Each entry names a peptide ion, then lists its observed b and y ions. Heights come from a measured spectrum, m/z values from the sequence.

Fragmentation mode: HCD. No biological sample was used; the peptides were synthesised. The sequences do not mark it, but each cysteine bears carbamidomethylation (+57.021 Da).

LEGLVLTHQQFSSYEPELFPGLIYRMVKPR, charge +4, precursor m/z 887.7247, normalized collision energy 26
	175.12 2 <y1>
	243.13 18 <b2>
	272.17 1 <y2>
	300.16 14 <b3>
	413.24 7 <b4>
	512.31 5 <b5>
	560.31 4 <b10^2>
	606.01 33 <y15^3>
	625.39 1 <b6>
	630.38 2 <y5>
	633.85 3 <b11^2>
	665.39 18 <y11^2>
	677.36 3 <b12^2>
	703.38 7 <y17^3>
	720.88 3 <b13^2>
	738.93 13 <y12^2>
	795.47 10 <y13^2>
	802.41 3 <b14^2>
	859.99 6 <y14^2>
	866.93 7 <b15^2>
	908.52 100 <y15^2>
	941.49 2 <y23^3>
	973.04 12 <y16^2>
	1054.57 6 <y17^2>
	1098.09 4 <y18^2>
	1102.59 3 <y28^3>
	1119.62 5 <b10>
	1141.60 4 <y19^2>
	1215.14 2 <y20^2>
	1266.68 3 <b11>
	1353.72 2 <b12>
	1732.85 3 <b15>

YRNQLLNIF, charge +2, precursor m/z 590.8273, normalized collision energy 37
	166.09 18 <y1>
	279.17 8 <y2>
	281.64 7 <b4^2>
	320.17 4 <b2>
	338.18 4 <b5^2>
	394.72 1 <b6^2>
	434.21 7 <b3>
	451.75 1 <b7^2>
	508.29 2 <b8^2>
	562.27 31 <b4>
	675.36 42 <b5>
	788.44 32 <b6>
	902.48 100 <b7>
	1015.57 3 <b8>

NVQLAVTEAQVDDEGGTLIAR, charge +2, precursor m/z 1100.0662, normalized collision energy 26
	175.12 20 <y1>
	214.12 11 <b2>
	246.16 46 <y2>
	342.18 60 <b3>
	359.24 19 <y3>
	455.26 42 <b4>
	472.32 11 <y4>
	526.30 69 <b5>
	625.37 47 <b6>
	630.39 15 <y6>
	687.41 20 <y7>
	726.41 18 <b7>
	816.46 17 <y8>
	855.46 11 <b8>
	926.49 14 <b9>
	931.48 18 <y9>
	993.51 19 <y19^2>
	1046.51 70 <y10>
	1054.55 13 <b10>
	1145.58 43 <y11>
	1153.62 14 <b11>
	1273.64 49 <y12>
	1344.68 78 <y13>
	1473.72 34 <y14>
	1574.77 100 <y15>
	1673.83 41 <y16>
	1744.87 37 <y17>
	1857.96 11 <y18>

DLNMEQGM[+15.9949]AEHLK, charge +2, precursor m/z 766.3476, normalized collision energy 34
	147.11 26 <y1>
	229.12 71 <b2>
	260.20 20 <y2>
	343.16 100 <b3>
	397.26 42 <y3>
	465.23 2 <y8^2>
	474.20 12 <b4>
	526.30 14 <y4>
	529.75 2 <y9^2>
	595.27 5 <y10^2>
	597.34 18 <y5>
	603.24 4 <b5>
	652.29 4 <y11^2>
	744.37 5 <y6>
	788.32 1 <b7>
	801.39 32 <y7>
	929.45 12 <y8>
	1058.49 17 <y9>
	1189.53 6 <y10>
	1303.58 3 <y11>

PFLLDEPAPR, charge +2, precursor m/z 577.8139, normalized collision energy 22
	175.12 4 <y1>
	245.13 100 <b2>
	272.17 6 <y2>
	343.21 2 <y3>
	358.21 72 <b3>
	440.26 51 <y4>
	455.75 4 <y8^2>
	471.30 29 <b4>
	529.29 8 <y9^2>
	569.30 62 <y5>
	586.32 33 <b5>
	684.33 70 <y6>
	715.37 18 <b6>
	797.42 58 <y7>
	883.46 4 <b8>
	910.50 71 <y8>
	1057.57 14 <y9>

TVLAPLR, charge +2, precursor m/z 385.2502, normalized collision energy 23
	175.12 2 <y1>
	201.12 35 <b2>
	285.19 2 <y5^2>
	314.21 6 <b3>
	334.73 1 <y6^2>
	385.26 29 <y3>
	456.29 20 <y4>
	569.38 100 <y5>
	668.45 1 <y6>

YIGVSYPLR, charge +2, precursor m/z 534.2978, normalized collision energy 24
	175.12 1 <y1>
	274.66 1 <y4^2>
	277.15 35 <b2>
	288.20 1 <y2>
	318.18 1 <y5^2>
	334.18 13 <b3>
	367.71 1 <y6^2>
	385.26 5 <y3>
	396.22 1 <y7^2>
	433.24 6 <b4>
	452.77 3 <y8^2>
	520.28 1 <b5>
	548.32 7 <y4>
	635.35 34 <y5>
	683.34 1 <b6>
	734.42 5 <y6>
	791.44 100 <y7>
	904.53 3 <y8>